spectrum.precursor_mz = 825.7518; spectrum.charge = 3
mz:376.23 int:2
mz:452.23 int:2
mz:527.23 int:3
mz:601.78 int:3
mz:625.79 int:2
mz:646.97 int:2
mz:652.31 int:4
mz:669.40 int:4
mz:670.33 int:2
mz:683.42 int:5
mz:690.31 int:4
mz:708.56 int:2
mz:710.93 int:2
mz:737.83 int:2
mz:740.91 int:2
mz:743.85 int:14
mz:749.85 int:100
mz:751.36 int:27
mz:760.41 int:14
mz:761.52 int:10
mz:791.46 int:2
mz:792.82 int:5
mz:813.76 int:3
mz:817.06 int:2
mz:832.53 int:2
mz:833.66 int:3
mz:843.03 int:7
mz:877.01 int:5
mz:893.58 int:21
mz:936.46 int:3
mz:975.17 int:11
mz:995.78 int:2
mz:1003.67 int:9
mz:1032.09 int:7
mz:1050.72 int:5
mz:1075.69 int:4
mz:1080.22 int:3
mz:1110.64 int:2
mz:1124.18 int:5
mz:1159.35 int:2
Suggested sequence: (ac)-GEPSGGYTYTQTSIFLFHAK(tmt)
Conf.: 99%
Could also be: none
Formula: C112[13C]4H168N25[15N]O34; Cleavages seen: 9 of 19; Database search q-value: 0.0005; Stretches of unproven order: G1-E2, Y9-T10, Q11-A19
Assignments: 376.23 (y1); 527.23 (b6); 690.31 (b7); 710.93 (y10 2+); 743.85 (y18-H2O 3+); 749.85 (y18 3+); 791.46 (b8); 843.03 (y12 2+); 893.58 (y13 2+); 936.46 (b9-H2O); 975.17 (y14 2+); 1003.67 (y15 2+); 1032.09 (y16 2+); 1050.72 (b19 2+); 1075.69 (y17 2+); 1124.18 (y18 2+)

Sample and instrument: The sample analysed here came from Homo sapiens. Recorded for this sample: run type: fraction series; strain: Jurkat; material: cells; health: T-cell acute lymphoblastic leukemia cell line; time: 4 hours; tmt channels: vehicle (DMSO) x3, ALV1 1 µM, ALV2 1 µM; fraction: 11. The digestion used trypsin. Fragmentation: CID; instrument: Orbitrap Fusion Lumos. Fragment tolerance: 0.5 m/z.